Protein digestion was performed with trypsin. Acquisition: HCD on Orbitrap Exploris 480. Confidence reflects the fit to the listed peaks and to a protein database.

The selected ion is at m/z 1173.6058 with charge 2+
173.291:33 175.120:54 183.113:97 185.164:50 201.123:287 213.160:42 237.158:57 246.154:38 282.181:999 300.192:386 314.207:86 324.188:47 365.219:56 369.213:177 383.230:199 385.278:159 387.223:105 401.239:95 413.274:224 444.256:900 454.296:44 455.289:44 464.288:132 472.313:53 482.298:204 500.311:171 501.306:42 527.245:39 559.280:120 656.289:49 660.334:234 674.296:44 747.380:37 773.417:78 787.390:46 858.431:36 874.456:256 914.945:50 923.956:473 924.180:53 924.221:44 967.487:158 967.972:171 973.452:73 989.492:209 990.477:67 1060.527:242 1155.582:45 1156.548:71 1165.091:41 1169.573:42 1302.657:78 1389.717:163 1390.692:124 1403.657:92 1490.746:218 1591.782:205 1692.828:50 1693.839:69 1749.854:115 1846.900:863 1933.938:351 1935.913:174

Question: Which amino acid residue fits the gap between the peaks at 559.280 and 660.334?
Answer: The spacing comes out at 101.054. That corresponds to threonine (T), residue mass 101.048.

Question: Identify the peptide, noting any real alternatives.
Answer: VTVISPGTTTSELADTITDPTAR
Reliability: 0.99

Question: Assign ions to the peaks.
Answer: 175.120 -> y1, 246.154 -> y2, 444.256 -> y4, 559.280 -> y5, 660.334 -> y6, 773.417 -> y7, 874.456 -> y8, 989.492 -> y9, 1060.527 -> y10, 1302.657 -> y12, 1490.746 -> y14, 1591.782 -> y15, 1692.828 -> y16, 1749.854 -> y17, 1846.900 -> y18, 923.956 -> y18++, 1933.938 -> y19, 201.123 -> b2, 300.192 -> b3, 413.274 -> b4, 500.311 -> b5, 787.390 -> y15-H2O++, 914.945 -> y18-H2O++, 183.113 -> b2-H2O, 282.181 -> b3-H2O, 482.298 -> b5-H2O, 1155.582 -> b12-H2O, 385.278 -> a4, 472.313 -> a5, 1165.091 -> precursor-NH3++, 185.164 -> int. VI-CO, 213.160 -> int. VI, 314.207 -> int. TVI, 401.239 -> int. TVIS, 1693.839 -> y16 iso1

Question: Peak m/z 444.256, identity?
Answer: m/z 444.256 = y4; the last 4 residues (PTAR), charge 1+.

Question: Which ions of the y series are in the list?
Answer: y1, y2, y4, y5, y6, y7, y8, y9, y10, y12, y14, y15, y16, y17, y18 and y19.

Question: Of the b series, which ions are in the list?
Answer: b2, b3, b4 and b5.

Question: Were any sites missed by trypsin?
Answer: None.